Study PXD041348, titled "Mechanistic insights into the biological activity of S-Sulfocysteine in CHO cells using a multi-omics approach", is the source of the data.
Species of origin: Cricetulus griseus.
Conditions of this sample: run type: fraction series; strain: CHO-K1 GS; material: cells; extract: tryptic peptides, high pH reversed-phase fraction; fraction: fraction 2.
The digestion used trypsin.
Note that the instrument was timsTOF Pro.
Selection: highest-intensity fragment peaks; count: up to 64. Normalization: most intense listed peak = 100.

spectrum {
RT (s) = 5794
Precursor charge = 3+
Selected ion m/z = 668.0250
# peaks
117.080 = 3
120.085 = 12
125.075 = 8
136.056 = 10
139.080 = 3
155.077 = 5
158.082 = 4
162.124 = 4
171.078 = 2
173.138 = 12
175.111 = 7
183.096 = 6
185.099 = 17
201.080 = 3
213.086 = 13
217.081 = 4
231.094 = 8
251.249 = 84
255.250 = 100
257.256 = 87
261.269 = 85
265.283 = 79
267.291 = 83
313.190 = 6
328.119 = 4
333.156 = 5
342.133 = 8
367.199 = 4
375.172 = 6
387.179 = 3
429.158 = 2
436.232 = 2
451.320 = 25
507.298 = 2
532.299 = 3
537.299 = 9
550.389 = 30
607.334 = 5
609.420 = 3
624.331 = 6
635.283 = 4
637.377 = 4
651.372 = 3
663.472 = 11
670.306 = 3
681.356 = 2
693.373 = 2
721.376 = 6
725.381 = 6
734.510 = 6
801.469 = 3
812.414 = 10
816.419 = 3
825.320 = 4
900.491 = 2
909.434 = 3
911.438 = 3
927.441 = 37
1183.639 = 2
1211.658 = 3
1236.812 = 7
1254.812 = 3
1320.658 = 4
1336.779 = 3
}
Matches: {"[+304.2071]-TMSTSDPDEALVK[+304.2071]": "99%"}
Calculated monoisotopic mass: 2001.0586 Da
Mass error: -2.7 ppm
Explained intensity: 16%
Bonds covered: 9 of 12
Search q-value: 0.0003
Stretches of unproven order: T1-M2, P7-E9
Assigned peaks: 451.320 y_1, 537.299 b_2, 550.389 y_2, 624.331 b_3, 663.472 y_3, 681.356 y_10-NH3++, 725.381 b_4, 734.510 y_4, 812.414 b_5, 909.434 b_6-H2O, 927.441 b_6